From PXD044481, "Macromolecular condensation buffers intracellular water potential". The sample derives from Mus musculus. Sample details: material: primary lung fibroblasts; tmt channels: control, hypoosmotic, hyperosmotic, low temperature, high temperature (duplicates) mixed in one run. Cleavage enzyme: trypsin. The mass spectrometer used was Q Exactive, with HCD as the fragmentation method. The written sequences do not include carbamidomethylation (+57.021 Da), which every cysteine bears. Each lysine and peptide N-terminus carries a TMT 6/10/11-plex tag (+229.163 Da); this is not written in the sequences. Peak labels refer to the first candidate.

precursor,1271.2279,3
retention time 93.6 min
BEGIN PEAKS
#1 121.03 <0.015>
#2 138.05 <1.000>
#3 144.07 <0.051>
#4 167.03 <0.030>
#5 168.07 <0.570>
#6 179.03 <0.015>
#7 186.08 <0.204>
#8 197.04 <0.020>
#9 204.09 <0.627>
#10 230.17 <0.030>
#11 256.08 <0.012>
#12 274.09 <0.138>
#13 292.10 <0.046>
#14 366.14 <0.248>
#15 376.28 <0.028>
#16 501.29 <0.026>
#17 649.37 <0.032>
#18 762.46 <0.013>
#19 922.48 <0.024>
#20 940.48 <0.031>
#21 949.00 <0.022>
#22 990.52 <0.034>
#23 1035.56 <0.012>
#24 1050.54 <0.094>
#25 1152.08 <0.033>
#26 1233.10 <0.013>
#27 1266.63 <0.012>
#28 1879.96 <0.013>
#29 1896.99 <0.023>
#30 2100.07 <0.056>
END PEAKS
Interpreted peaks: 376.28 = y1, 649.37 = y4, 762.46 = y5, 922.48 = y6, 1035.56 = y7, 1266.63 = y9, 138.05 = HexNAc fragment oxonium, 144.07 = HexNAc fragment oxonium, 168.07 = HexNAc-2H2O oxonium, 186.08 = HexNAc-H2O oxonium, 204.09 = HexNAc oxonium, 274.09 = NeuAc-H2O oxonium, 292.10 = NeuAc oxonium, 366.14 = HexHexNAc oxonium, 949.00 = Y0^2+, 1050.54 = Y1^2+, 1152.08 = Y2^2+, 1233.10 = Y3^2+, 1896.99 = Y0, 2100.07 = Y1, 230.17 = cleaved tag
Peptide call: N(+1913.68)SSLCALCIGSEK at M+1 (highly likely, 90%)
Formula: C146[13C]8H258N24[15N]2O79S2 | Share of listed intensity explained: 94% | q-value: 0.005 | Species: Bos taurus | Neutral mass: 3810.662 Da (M+1 peak)